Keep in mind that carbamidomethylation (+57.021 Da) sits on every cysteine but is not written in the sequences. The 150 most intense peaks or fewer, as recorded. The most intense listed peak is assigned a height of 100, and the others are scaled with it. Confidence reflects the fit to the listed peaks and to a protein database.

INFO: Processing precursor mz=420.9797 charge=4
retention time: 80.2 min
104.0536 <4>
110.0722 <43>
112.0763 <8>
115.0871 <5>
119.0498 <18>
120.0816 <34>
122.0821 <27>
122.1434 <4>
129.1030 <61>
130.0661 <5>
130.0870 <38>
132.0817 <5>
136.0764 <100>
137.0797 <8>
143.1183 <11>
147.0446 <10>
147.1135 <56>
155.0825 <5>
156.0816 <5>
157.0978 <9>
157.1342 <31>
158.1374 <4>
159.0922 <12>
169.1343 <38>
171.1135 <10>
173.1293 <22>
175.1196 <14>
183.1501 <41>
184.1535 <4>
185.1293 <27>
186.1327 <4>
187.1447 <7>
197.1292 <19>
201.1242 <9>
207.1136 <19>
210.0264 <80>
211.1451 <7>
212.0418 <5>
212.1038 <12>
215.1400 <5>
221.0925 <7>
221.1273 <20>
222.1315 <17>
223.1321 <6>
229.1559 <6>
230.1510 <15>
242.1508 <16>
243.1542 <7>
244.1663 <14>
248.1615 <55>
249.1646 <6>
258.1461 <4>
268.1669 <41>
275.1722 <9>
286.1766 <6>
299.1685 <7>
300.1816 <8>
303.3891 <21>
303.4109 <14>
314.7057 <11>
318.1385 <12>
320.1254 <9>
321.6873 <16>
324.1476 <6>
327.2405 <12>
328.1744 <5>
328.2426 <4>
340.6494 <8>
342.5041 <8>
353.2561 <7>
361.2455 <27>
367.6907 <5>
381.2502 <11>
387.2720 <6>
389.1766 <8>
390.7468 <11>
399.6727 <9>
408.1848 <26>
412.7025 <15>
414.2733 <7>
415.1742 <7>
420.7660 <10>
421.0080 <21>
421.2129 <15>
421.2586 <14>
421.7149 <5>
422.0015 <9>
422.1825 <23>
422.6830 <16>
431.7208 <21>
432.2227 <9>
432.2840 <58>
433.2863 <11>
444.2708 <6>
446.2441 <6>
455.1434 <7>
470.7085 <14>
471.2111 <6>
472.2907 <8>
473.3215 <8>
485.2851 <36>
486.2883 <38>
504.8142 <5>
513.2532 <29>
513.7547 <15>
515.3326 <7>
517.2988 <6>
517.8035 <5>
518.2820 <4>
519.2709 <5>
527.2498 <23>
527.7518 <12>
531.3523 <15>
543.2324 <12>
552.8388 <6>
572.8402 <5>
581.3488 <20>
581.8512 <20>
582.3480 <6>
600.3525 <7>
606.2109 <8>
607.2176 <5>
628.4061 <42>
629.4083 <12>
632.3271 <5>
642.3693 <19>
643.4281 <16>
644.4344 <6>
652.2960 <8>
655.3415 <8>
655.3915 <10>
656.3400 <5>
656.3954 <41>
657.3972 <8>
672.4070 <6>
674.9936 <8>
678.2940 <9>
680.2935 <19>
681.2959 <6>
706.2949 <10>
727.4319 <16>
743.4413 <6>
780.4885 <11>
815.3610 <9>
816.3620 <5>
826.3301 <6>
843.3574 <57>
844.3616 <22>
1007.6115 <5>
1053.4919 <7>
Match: YGAHNYHPLPVALTK (near certain)
Mods: none
Theoretical neutral mass: 1679.8784 Da
Share of listed intensity explained: 36%
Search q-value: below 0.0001
Organism: Drosophila melanogaster
Order not fixed by the main ion series: Y1-G2, A3-N5
Ions assigned: 147.1135 -> y_1, 248.1615 -> y_2, 361.2455 -> y_3, 432.2840 -> y_4, 531.3523 -> y_5, 628.4061 -> y_6, 314.7057 -> y_6²⁺, 221.0925 -> b_2, 543.2324 -> b_5, 706.2949 -> b_6, 843.3574 -> b_7, 470.7085 -> b_8²⁺, 1053.4919 -> b_9, 527.2498 -> b_9²⁺, 129.1030 -> y_1-H2O, 130.0870 -> y_1-NH3, 230.1510 -> y_2-H2O, 414.2733 -> y_4-H2O, 826.3301 -> b_7-NH3, 815.3610 -> a_7, 268.1669 -> internal PVA, 286.1766 -> internal ALT, 381.2502 -> internal LPVA, 415.1742 -> internal HNY, 110.0722 -> imm(H), 136.0764 -> imm(Y), 137.0797 -> imm(Y) isotope, 249.1646 -> y_2 isotope, 433.2863 -> y_4 isotope, 471.2111 -> b_8²⁺ isotope, 527.7518 -> b_9²⁺ isotope, 629.4083 -> y_6 isotope, 816.3620 -> a_7 isotope, 844.3616 -> b_7 isotope

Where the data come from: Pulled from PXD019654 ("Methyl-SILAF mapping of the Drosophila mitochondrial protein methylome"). Sample organism: Drosophila melanogaster. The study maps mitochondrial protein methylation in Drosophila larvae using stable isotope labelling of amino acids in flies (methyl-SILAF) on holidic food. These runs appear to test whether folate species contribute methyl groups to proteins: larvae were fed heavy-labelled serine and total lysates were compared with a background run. The protease here was trypsin. Precursors were fragmented using HCD.